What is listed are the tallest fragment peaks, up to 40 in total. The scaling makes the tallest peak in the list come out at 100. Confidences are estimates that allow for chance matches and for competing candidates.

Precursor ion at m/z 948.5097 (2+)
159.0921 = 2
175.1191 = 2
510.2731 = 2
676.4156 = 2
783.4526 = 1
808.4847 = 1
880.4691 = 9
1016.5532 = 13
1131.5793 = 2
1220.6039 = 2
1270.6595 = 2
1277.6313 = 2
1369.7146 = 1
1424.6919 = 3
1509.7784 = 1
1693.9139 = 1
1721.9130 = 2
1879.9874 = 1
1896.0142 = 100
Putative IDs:
#1 (pyro)-QLVWVRDPNEGFILAR (high, 90%)
Calculated mass: 1895.0054 Da
Precursor mass error: -0.3 ppm
Intensity explained: 97%
Bond coverage: 7 of 15
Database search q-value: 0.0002
Observed mass: 1895.005 Da
Order not fixed by the main ion series: Q1-W4, V5-R6, P8-E10, I13-A15
Annotated peaks:
159.0921 = 2 W immonium
175.1191 = 2 y1
510.2731 = 2 b4
676.4156 = 2 y6
783.4526 = 1 n/a
808.4847 = 1 n/a
880.4691 = 9 b7
1016.5532 = 13 y9
1131.5793 = 2 y10
1220.6039 = 2 b10
1270.6595 = 2 y11-NH3
1277.6313 = 2 b11
1369.7146 = 1 y12-NH3
1424.6919 = 3 b12
1509.7784 = 1 n/a
1693.9139 = 1 a15
1721.9130 = 2 b15
1879.9874 = 1 n/a
1896.0142 = 100 p

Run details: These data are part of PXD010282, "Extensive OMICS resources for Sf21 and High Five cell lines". Organisms in this study: Spodoptera frugiperda and Trichoplusia ni. Recorded for this sample: strain: High Five; material: cells; extract: tryptic peptides, high pH reversed-phase prefractionated; method: MaxQuant Andromeda peak list, HCD FTMS. Proteins were subjected to digestion with trypsin. Fragment peaks have been charge-reduced to 1+ wherever their charge could be determined.